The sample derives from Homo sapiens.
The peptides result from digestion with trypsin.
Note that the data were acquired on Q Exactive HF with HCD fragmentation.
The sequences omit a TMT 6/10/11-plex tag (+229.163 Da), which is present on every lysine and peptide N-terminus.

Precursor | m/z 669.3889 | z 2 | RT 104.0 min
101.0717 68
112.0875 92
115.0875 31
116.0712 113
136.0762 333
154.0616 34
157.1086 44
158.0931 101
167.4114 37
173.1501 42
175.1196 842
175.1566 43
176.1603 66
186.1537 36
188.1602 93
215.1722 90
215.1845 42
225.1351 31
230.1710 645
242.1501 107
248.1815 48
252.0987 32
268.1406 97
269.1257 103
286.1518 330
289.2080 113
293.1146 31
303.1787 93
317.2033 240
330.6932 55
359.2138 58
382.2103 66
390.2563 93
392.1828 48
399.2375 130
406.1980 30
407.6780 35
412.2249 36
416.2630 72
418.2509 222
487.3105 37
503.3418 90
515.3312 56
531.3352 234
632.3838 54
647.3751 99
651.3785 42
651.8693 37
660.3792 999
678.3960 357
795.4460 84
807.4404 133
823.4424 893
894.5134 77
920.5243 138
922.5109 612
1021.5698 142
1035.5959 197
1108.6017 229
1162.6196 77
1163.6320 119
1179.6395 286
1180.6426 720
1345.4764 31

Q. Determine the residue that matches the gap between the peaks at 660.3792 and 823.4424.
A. The two peaks differ by 163.0632; this matches tyrosine (Y), residue mass 163.0633.

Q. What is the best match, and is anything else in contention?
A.
  STIEYVIQR | 0.99

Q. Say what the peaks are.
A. y1+ = 175.1196; y2+ = 303.1787; y3+ = 416.2630; y4+ = 515.3312; y5+ = 678.3960; y6+ = 807.4404; y7+ = 920.5243; y8+ = 1021.5698; b1+ = 317.2033; b2+ = 418.2509; b3+ = 531.3352; b4+ = 660.3792; b5+ = 823.4424; b6+ = 922.5109; b7+ = 1035.5959; y1-H2O+ = 157.1086; y1-NH3+ = 158.0931; y2-NH3+ = 286.1518; y3-NH3+ = 399.2375; a1+ = 289.2080; a2+ = 390.2563; a3+ = 503.3418; a4+ = 632.3838; a5+ = 795.4460; a6+ = 894.5134; int IQ = 242.1501; int EY = 293.1146; int EYV = 392.1828; int IEY = 406.1980; imm(Q) = 101.0717; imm(R-NH3) = 112.0875; imm(Y) = 136.0762; intact tag = 230.1710

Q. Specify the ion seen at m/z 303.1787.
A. The identity of the m/z 303.1787 peak is y2+: the last 2 residues (QR), charge 1+.

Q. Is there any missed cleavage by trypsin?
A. There are none.

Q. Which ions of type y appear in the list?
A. y1, y2, y3, y4, y5, y6, y7 and y8.